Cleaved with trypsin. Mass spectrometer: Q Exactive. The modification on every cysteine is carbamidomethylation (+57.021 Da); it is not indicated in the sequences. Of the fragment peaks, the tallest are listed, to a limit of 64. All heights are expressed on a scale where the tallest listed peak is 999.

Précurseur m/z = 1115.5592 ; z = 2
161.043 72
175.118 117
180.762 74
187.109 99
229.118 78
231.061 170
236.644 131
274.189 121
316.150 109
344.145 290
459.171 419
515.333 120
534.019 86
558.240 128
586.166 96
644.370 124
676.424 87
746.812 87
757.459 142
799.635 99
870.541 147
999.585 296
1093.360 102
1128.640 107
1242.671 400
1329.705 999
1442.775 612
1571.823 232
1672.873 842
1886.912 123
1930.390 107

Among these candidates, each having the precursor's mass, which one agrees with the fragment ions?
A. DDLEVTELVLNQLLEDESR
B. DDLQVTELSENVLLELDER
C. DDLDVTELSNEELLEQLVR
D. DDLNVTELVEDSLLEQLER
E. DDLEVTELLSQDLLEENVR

C fits best. b and y ions that find a matching peak: 3 for A, 3 for B, 17 for C, 3 for D and 4 for E.

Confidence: confident, 99%
Fragment annotation: 175.12: y_1 | 229.12: internal DL | 231.06: b_2 | 274.19: y_2 | 316.15: a_3 | 344.15: b_3 | 459.17: b_4 | 515.33: y_4 | 558.24: b_5 | 644.37: y_5 | 757.46: y_6 | 870.54: y_7 | 999.59: y_8 | 1128.64: y_9 | 1242.67: y_10 | 1329.71: y_11 | 1442.78: y_12 | 1571.82: y_13 | 1672.87: y_14